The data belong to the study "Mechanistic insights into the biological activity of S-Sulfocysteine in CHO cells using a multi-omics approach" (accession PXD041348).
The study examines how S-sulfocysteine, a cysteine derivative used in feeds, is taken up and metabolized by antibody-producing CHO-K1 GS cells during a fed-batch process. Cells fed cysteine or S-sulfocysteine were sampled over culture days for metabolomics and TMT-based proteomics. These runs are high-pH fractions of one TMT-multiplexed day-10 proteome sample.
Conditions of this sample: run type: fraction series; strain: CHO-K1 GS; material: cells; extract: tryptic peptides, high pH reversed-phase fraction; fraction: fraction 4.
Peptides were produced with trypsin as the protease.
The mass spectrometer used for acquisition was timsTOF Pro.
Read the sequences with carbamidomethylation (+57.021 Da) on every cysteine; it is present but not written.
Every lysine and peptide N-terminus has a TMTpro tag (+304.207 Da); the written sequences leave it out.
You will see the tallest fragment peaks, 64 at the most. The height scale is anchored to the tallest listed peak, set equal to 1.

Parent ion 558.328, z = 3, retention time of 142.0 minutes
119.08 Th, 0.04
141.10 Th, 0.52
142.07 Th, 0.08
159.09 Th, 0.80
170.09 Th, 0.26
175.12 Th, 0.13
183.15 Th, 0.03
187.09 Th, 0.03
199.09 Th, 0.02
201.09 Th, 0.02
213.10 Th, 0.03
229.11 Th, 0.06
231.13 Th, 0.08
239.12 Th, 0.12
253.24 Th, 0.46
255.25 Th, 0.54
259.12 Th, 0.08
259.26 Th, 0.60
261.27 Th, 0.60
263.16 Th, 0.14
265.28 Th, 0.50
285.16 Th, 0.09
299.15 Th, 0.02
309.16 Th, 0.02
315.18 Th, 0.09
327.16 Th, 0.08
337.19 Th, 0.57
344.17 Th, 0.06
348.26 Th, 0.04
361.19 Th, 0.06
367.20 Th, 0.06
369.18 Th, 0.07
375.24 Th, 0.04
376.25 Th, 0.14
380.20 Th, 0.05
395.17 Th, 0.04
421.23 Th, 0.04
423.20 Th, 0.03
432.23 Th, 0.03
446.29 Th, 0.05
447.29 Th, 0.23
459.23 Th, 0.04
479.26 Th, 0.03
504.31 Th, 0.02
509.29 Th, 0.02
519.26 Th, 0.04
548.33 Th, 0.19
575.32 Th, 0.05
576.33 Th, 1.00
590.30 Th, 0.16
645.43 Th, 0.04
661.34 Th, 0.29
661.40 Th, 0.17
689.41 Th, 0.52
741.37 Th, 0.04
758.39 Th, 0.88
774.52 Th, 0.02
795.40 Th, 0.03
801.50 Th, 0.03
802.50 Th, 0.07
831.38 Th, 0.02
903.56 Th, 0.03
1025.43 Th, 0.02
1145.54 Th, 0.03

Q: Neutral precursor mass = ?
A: 1671.962 Da; that is (m/z − 1.00728) times 3.

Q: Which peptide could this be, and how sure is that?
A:
#1 AAELLLPAASAWR - very high, 99%

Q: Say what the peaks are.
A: {"imm W": 159.09, "y1": 175.12, "int AE": 201.09, "y2-NH3": 344.17, "a1": 348.26, "y2": 361.19, "b1": 376.25, "y3": 432.23, "b2": 447.29, "y4": 519.26, "a3": 548.33, "b3": 576.33, "y5": 590.30, "y6": 661.34, "b4": 689.41, "y7-NH3": 741.37, "y7": 758.39, "b5": 802.50}

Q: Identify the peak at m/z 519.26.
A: The peak at m/z 519.26 is the ion y4, which here means the last 4 residues (SAWR), charge 1+.

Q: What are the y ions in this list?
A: y1, y2, y3, y4, y5, y6 and y7.